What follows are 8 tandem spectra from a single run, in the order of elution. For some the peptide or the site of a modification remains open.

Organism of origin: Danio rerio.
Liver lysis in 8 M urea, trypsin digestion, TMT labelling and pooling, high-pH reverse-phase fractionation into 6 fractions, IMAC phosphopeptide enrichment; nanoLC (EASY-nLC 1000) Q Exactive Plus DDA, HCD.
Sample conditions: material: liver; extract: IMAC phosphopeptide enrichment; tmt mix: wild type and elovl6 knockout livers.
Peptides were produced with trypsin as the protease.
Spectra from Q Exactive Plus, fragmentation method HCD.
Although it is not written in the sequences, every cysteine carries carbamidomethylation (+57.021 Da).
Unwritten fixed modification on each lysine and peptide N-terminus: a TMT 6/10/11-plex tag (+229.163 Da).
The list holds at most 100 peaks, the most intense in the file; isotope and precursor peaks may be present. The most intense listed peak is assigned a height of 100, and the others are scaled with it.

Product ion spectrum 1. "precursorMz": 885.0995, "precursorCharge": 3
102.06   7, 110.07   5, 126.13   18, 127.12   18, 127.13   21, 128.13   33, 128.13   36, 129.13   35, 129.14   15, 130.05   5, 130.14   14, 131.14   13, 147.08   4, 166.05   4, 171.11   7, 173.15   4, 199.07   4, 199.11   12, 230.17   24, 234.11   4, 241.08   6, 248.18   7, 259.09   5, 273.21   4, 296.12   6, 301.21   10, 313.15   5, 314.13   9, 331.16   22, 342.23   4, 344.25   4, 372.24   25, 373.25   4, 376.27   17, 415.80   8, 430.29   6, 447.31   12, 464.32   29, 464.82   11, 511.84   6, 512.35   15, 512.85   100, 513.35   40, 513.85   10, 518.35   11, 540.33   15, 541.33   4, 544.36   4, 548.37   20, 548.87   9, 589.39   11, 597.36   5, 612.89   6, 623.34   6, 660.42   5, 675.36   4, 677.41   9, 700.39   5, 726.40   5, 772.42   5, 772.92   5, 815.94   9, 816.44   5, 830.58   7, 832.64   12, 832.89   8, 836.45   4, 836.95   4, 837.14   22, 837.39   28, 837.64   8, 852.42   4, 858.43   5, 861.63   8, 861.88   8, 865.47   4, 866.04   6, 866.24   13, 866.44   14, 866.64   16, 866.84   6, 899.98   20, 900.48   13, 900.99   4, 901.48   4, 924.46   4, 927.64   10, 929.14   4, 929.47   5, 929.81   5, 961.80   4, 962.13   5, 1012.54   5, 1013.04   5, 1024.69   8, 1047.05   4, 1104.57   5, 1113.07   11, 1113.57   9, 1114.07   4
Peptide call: SIPKEEEQSGSVS[Phospho]PQSNPTN
Est. probability: 0.85
Order taken from the database: S1-I2, P3-Q8, S9-G10, S13-N17, T19-N20
Matched peaks: 128.13 reporter ion, 129.13 reporter ion, 128.13 reporter ion, 230.17 tag ion, 331.16 y3, 127.13 reporter ion, 899.98 b13-H3PO4++, 127.12 reporter ion, 126.13 reporter ion, 129.14 reporter ion, 130.14 reporter ion, 131.14 reporter ion, 900.48 b13-H3PO4++ iso1, 1113.07 b17-H3PO4++, 314.13 y3-NH3, 1113.57 b17-H3PO4++ iso1, 815.94 b11++, 102.06 E immonium, 430.29 b2, 313.15 y3-H2O, 1012.54 b15-H3PO4++, 816.44 b11++ iso1, 772.42 b10++, 700.39 b8++, 772.92 b10++ iso1, 1013.04 b15-H3PO4++ iso1, 234.11 y2, 900.99 b13-H3PO4++ iso2, 901.48 b13-H3PO4++ iso3, 865.47 b12++, 1114.07 b17-H3PO4++ iso2

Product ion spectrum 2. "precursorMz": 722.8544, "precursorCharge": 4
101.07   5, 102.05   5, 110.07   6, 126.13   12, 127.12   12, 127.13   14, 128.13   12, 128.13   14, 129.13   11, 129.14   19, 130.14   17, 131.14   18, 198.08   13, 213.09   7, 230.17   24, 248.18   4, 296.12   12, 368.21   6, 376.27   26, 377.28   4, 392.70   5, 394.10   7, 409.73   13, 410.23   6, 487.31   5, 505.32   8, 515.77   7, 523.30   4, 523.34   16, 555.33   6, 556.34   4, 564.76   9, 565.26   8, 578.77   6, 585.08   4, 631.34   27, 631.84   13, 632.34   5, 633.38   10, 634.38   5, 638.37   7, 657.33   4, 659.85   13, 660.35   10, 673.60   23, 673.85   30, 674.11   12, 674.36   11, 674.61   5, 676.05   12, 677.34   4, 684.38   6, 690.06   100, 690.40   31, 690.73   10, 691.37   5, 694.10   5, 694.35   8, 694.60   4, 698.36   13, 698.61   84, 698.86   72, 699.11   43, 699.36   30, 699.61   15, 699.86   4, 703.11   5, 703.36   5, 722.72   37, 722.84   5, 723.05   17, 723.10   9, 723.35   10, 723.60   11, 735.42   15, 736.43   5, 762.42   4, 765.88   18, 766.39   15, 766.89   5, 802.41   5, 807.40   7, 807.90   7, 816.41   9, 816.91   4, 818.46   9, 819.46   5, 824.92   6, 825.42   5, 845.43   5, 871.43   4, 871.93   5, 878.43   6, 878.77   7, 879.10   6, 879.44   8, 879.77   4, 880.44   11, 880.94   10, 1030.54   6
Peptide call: EKEAETDGPDTQPDT[Phospho]PDFK at M+1
Est. probability: 0.99
Order taken from the database: E1-E5, T6-D7, P9-D10, P13-T15
Matched peaks: 631.34 b7++, 376.27 y1, 230.17 tag ion, 129.14 reporter ion, 765.88 b10++, 131.14 reporter ion, 130.14 reporter ion, 523.34 y2, 735.42 y4, 766.39 b10++ iso1, 127.13 reporter ion, 128.13 reporter ion, 409.73 y5-H3PO4++, 631.84 b7++ iso1, 659.85 b8++, 128.13 reporter ion, 126.13 reporter ion, 127.12 reporter ion, 880.44 b12++, 129.13 reporter ion, 660.35 b8++ iso1, 880.94 b12++ iso1, 564.76 y7++, 818.46 y5-H3PO4, 816.41 b11++, 565.26 y7++ iso1, 515.77 y7-H3PO4++, 807.90 b11-H2O++ iso1, 807.40 b11-H2O++, 394.10 int(PDT[Phospho]), 638.37 y3, 1030.54 y7-H3PO4, 368.21 y4++, 410.23 y5-H3PO4++ iso1, 871.93 b12-NH3++, 766.89 b10++ iso2, 101.07 Q immonium, 102.05 E immonium, 736.43 y4 iso1, 819.46 y5-H3PO4 iso1, 632.34 b7++ iso2, 871.43 b12-H2O++, 816.91 b11++ iso1, 523.30 b5++, 377.28 y1 iso1

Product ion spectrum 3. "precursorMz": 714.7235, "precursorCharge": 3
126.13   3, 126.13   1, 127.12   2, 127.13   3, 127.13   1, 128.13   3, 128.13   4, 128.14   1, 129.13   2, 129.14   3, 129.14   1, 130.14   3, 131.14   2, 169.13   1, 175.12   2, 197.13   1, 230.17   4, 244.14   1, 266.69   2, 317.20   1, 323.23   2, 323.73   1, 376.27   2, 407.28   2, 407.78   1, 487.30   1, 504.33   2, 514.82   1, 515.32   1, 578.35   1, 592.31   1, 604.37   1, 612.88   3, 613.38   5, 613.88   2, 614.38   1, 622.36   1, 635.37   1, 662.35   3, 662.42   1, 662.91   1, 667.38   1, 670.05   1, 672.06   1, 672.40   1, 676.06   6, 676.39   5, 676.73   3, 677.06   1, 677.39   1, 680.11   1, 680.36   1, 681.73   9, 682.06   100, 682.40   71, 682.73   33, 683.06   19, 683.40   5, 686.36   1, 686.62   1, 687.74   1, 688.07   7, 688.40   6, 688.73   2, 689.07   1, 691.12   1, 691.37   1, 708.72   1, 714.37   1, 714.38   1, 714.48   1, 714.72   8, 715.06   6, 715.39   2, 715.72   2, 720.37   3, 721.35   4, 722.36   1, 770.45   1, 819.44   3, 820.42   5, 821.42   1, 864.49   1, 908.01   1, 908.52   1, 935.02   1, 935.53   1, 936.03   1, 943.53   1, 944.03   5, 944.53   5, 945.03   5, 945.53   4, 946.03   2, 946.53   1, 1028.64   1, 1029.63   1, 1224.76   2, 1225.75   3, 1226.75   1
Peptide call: SSTSQ[Deamidated]VPVS[Phospho]QVSIKR
Est. probability: 0.70
Not ruled out: SSTSQVPVSQVS[Phospho]IKR at M+1 (confidence 0.20)
Matched peaks for the leading candidate: 682.06 p-H3PO4+++, 682.40 p-H3PO4+++ iso1, 682.73 p-H3PO4+++ iso2, 683.06 p-H3PO4+++ iso3, 714.72 p+++, 715.06 p+++ iso1, 820.42 b6, 721.35 b5, 230.17 tag ion, 128.13 reporter ion, 129.14 reporter ion, 819.44 y12++, 127.13 reporter ion, 128.13 reporter ion, 130.14 reporter ion, 612.88 y9-H3PO4++, 126.13 reporter ion, 129.13 reporter ion, 407.28 y5-H2O++, 715.39 p+++ iso2, 131.14 reporter ion, 323.23 y3++, 175.12 y1, 1224.76 y9-H3PO4, 127.12 reporter ion, 715.72 p+++ iso3, 266.69 y2++, 821.42 b6 iso1, 935.53 b14-H3PO4++, 1028.64 y7-H3PO4, 936.03 b14-H3PO4++ iso1, 864.49 y14-H3PO4++, 407.78 y5-H2O++ iso1, 514.82 y7-H3PO4++, 662.42 y10-H3PO4++, 169.13 int(VP-CO), 323.73 y3++ iso1, 708.72 p-H2O+++, 714.48 y4-H2O, 662.91 y10-H3PO4++ iso1, 722.36 b5 iso1, 128.14 reporter ion, 592.31 b4, 770.45 y12-H3PO4++, 317.20 b1, 127.13 reporter ion, 129.14 reporter ion, 197.13 int(VP), 126.13 reporter ion

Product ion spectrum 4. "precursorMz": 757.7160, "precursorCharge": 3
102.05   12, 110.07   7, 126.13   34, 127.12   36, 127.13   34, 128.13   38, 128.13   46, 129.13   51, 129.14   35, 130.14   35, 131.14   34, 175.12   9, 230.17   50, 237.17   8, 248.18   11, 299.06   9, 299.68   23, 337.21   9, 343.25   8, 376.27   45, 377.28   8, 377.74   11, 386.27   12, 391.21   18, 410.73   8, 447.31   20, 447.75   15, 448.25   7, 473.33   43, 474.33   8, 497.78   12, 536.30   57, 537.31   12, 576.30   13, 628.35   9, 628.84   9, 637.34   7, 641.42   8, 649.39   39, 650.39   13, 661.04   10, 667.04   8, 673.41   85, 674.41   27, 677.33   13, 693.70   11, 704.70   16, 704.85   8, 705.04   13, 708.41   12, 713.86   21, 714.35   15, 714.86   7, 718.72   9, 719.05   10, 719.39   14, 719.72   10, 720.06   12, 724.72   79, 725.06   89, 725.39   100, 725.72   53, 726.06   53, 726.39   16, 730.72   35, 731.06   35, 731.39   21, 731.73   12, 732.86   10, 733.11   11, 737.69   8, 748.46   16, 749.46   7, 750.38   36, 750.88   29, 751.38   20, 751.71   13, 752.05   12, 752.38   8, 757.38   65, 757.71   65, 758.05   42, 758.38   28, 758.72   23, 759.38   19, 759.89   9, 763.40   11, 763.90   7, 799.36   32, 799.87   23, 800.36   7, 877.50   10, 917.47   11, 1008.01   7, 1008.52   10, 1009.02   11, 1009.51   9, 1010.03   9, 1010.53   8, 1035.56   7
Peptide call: IVSRS[Phospho]GIESDEDPEAK at M+1
Est. probability: 0.60
Not ruled out: IVS[Phospho]RSGIESDEDPEAK at M+1 (confidence 0.40)
The peaks do not settle the modification site.
Matched peaks for the leading candidate: 725.39 p-H3PO4+++ iso2, 725.06 p-H3PO4+++ iso1, 673.41 y4, 724.72 p-H3PO4+++, 757.71 p+++ iso1, 757.38 p+++, 725.72 p-H3PO4+++ iso3, 129.13 reporter ion, 230.17 tag ion, 128.13 reporter ion, 376.27 y1, 758.05 p+++ iso2, 128.13 reporter ion, 127.12 reporter ion, 750.38 b12-H3PO4++, 129.14 reporter ion, 130.14 reporter ion, 127.13 reporter ion, 126.13 reporter ion, 131.14 reporter ion, 799.36 b12++, 750.88 b12-H3PO4++ iso1, 758.38 p+++ iso3, 674.41 y4 iso1, 799.87 b12++ iso1, 751.38 b12-H3PO4++ iso2, 447.31 y2, 576.30 b8++, 677.33 b10++, 102.05 E immonium, 917.47 y6, 377.74 b5-H3PO4++, 628.35 b10-H3PO4++, 628.84 b10-H3PO4++ iso1, 337.21 y4++, 343.25 b1, 377.28 y1 iso1, 800.36 b12++ iso2

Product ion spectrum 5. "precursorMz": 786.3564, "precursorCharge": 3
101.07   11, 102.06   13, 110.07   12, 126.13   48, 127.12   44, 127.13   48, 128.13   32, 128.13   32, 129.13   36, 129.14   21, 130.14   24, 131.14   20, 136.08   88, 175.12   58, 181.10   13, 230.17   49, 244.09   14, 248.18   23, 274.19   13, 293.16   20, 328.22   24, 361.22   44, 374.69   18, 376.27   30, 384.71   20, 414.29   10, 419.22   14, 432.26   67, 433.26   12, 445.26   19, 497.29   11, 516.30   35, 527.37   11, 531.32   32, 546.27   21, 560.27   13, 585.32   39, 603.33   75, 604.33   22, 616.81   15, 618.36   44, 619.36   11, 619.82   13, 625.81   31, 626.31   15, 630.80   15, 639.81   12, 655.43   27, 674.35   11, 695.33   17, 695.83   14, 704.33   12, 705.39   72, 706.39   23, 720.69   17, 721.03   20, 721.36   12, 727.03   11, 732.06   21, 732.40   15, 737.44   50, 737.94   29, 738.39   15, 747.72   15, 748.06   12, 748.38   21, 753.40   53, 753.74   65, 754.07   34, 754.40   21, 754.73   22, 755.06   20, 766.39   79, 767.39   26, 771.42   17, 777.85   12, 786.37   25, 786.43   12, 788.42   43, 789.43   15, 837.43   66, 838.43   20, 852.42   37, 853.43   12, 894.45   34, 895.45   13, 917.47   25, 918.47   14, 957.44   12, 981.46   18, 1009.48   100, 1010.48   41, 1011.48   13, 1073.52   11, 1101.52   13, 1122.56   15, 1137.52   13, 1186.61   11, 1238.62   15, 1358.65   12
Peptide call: none found

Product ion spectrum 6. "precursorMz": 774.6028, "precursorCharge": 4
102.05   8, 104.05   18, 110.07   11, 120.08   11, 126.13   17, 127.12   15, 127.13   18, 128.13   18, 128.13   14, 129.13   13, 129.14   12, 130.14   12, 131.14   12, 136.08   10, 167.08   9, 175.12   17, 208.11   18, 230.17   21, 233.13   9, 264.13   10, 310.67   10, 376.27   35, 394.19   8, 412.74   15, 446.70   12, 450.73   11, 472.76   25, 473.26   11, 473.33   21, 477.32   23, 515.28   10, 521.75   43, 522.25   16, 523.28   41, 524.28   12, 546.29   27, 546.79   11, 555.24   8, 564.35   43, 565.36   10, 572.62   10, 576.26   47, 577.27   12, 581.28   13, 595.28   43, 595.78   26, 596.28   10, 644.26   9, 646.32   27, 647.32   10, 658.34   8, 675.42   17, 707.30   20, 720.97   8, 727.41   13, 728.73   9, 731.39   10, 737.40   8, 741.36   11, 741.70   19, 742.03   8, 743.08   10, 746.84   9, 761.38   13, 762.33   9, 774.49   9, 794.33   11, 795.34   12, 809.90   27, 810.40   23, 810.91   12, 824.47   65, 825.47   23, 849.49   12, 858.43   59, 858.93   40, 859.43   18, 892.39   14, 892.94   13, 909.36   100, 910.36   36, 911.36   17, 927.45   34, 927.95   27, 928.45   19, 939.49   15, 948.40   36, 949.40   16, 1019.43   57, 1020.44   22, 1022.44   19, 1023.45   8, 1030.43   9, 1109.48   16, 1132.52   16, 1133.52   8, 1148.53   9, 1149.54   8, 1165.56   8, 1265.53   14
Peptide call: CADMS[Phospho]DLSSSPP[Oxidation]GPYHQDPYSTK at M+1
Est. probability: 0.45
Not ruled out: CADMS[Phospho]DLSSSP[Oxidation]PGPYHQDPYSTK at M+1 (confidence 0.40); CADMS[Phospho]DLSSSPPGPYH[Oxidation]QDPYSTK at M+1 (confidence 0.05)
The peaks do not settle the modification site.
Matched peaks for the leading candidate: 824.47 y5, 576.26 b3, 564.35 y3, 376.27 y1, 477.32 y2, 825.47 y5 iso1, 230.17 tag ion, 707.30 b4, 127.13 reporter ion, 128.13 reporter ion, 104.05 M immonium, 126.13 reporter ion, 412.74 y5++, 939.49 y6, 127.12 reporter ion, 128.13 reporter ion, 1265.53 b10-H3PO4, 129.13 reporter ion, 727.41 y4, 761.38 y11++, 131.14 reporter ion, 129.14 reporter ion, 577.27 b3 iso1, 130.14 reporter ion, 110.07 H immonium, 565.36 y3 iso1, 136.08 Y immonium

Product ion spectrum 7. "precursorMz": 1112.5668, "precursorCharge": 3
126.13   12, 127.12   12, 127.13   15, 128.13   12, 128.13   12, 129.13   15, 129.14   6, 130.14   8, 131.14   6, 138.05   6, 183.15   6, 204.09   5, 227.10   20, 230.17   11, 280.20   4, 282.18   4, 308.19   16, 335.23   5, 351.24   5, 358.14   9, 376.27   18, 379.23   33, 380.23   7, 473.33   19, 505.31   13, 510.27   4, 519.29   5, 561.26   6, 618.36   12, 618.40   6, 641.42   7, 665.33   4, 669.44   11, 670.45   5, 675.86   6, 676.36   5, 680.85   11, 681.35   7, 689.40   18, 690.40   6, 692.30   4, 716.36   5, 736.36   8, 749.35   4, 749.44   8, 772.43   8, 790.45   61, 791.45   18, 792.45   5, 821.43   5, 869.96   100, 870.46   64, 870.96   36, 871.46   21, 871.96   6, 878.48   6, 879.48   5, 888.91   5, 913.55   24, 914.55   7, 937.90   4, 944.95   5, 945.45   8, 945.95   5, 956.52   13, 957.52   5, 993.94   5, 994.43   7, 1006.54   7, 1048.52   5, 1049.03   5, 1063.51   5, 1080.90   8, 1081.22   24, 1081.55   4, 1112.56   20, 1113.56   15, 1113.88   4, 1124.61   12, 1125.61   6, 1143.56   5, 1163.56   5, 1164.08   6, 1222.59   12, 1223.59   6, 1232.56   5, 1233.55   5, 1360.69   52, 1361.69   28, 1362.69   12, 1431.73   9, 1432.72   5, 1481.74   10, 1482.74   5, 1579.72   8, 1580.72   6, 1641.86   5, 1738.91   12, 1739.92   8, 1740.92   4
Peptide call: TSTVATPS[Phospho]PAPEM[Oxidation]PPLAPEQQEMIEK at M+2
Est. probability: 0.98
Order taken from the database: T1-T3, P7-A10, P11-M13, P15-L16, P18-Q20
Matched peaks: 869.96 y13++, 870.46 y13++ iso1, 790.45 b6, 1360.69 y9, 870.96 y13++ iso2, 379.23 int(PPLA), 1361.69 y9 iso1, 871.46 y13++ iso3, 227.10 int(PE), 689.40 b5, 376.27 y1, 791.45 b6 iso1, 308.19 int(PPL), 129.13 reporter ion, 127.13 reporter ion, 505.31 y2, 956.52 b8-H3PO4, 618.36 b4, 1222.59 b10, 128.13 reporter ion, 126.13 reporter ion, 127.12 reporter ion, 1362.69 y9 iso2, 1738.91 y13, 128.13 reporter ion, 1124.61 b10-H3PO4, 680.85 y9++, 230.17 tag ion, 1431.73 y10, 1739.92 y13 iso1, 130.14 reporter ion, 772.43 b6-H2O, 749.44 y4, 1006.54 y6, 380.23 int(PPLA) iso1, 681.35 y9++ iso1, 618.40 y3, 131.14 reporter ion, 129.14 reporter ion, 690.40 b5 iso1, 1223.59 b10 iso1, 878.48 y5, 1125.61 b10-H3PO4 iso1, 519.29 b3, 716.36 y10++, 879.48 y5 iso1, 821.43 y12++, 792.45 b6 iso2, 957.52 b8-H3PO4 iso1, 1641.86 y12, 282.18 int(PLA), 1740.92 y13 iso2

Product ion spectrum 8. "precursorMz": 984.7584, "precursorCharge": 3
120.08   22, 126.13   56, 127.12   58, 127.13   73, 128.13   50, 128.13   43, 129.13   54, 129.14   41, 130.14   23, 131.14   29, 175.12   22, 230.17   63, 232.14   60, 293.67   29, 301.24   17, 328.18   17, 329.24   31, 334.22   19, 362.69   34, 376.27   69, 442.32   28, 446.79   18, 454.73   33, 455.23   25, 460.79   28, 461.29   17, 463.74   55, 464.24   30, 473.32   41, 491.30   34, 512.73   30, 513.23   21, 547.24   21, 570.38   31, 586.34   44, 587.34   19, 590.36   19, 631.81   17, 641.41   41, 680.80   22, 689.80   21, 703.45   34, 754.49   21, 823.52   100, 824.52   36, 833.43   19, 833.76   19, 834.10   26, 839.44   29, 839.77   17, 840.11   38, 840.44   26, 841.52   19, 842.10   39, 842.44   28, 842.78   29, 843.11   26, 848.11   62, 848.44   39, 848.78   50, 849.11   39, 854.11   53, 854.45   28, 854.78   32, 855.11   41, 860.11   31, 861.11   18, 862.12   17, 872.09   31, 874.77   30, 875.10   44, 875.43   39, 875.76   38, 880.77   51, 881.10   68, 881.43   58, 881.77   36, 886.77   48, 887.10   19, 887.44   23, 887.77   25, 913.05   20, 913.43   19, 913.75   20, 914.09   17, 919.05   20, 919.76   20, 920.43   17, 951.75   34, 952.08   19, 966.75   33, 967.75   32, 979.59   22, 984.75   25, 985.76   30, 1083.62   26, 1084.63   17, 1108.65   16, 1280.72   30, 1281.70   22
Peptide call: VLQALS[Phospho]PYQS[Phospho]PSTS[Phospho]PSS[Phospho]SPTRGR
Est. probability: 0.50
Not ruled out: VLQALSPY[Phospho]QS[Phospho]PSTS[Phospho]PSSS[Phospho]PTRGR (confidence 0.45)
The peaks do not settle the modification site.
Matched peaks for the leading candidate: 823.52 b6-H3PO4, 127.13 reporter ion, 230.17 tag ion, 232.14 y2, 127.12 reporter ion, 126.13 reporter ion, 463.74 y9-H3PO4++, 129.13 reporter ion, 128.13 reporter ion, 586.34 y5, 128.13 reporter ion, 129.14 reporter ion, 641.41 b4, 824.52 b6-H3PO4 iso1, 329.24 b1, 570.38 b3, 464.24 y9-H3PO4++ iso1, 512.73 y9++, 293.67 y5++, 131.14 reporter ion, 442.32 b2, 1083.62 b8-H3PO4, 130.14 reporter ion, 175.12 y1, 547.24 y10-H3PO4++, 754.49 b5, 513.23 y9++ iso1, 689.80 y13-H3PO4++, 587.34 y5 iso1, 328.18 y6-H2O++, 301.24 a1, 1084.63 b8-H3PO4 iso1